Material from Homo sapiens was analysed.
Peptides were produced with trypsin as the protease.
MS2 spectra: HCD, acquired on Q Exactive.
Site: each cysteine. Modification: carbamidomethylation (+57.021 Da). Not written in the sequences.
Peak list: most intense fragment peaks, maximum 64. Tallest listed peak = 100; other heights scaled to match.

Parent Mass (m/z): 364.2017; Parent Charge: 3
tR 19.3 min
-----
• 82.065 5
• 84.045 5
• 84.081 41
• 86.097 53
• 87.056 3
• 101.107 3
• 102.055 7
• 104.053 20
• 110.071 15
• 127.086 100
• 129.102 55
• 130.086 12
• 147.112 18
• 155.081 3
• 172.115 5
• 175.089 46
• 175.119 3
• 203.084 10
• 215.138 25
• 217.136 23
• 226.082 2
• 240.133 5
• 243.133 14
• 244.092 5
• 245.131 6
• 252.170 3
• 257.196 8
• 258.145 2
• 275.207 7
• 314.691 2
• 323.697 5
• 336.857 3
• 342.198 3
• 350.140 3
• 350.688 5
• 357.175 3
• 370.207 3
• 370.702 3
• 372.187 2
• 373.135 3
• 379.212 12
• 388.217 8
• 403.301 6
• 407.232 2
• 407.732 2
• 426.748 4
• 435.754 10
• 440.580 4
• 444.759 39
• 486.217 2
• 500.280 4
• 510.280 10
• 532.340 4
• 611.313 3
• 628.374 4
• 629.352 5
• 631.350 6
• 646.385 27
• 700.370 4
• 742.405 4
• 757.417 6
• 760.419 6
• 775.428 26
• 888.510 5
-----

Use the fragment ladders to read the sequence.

Precursor: m/z 364.2017; charge: 3+; neutral mass: 1089.583 Da.

y ladder, read from the C-terminal end, beginning with water plus a proton (19.018):
y1 147.112: +128.094 = K
y2 275.207: +128.095 = K
y3 403.301: +128.094 = K
y4 532.340: +129.039 = E
y5 646.385: +114.045 = N
y6 775.428: +129.043 = E
y7 888.510: +113.082 = L/I
How far from the last y ion to MH+? 202.08 = a gap that fits A + M, or T + T (order open)

Combined: [gap 202.08]LENEKKK. These steps give only the mass of each gap. I and L are not distinguished.

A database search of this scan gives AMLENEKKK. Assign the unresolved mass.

202.08 = AM (calculated 202.078)
The peptide's calculated mass is 1089.585 Da.

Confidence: 99%
Ions assigned:
84.045 imm(E-H2O)
84.081 imm(K-NH3)
86.097 imm(L/I)
87.056 imm(N)
101.107 imm(K)
102.055 imm(E)
104.053 imm(M)
129.102 y1-H2O+
130.086 y1-NH3+
147.112 y1+
175.089 a2+
203.084 b2+
215.138 internal LE-CO
217.136 internal ML-CO
226.082 internal EN-H2O
240.133 internal EK-H2O
243.133 internal LE
244.092 internal EN
245.131 internal ML
257.196 y2-H2O+
258.145 internal EK
275.207 y2+
314.691 y5-H2O++
323.697 y5++
357.175 internal LEN
372.187 internal NEK
373.135 internal ENE
379.212 y6-H2O++
388.217 y6++
403.301 y3+
435.754 y7-H2O++
444.759 y7++
486.217 internal LENE
500.280 internal NEKK
510.280 y8++
532.340 y4+
628.374 y5-H2O+
646.385 y5+
757.417 y6-H2O+
775.428 y6+
888.510 y7+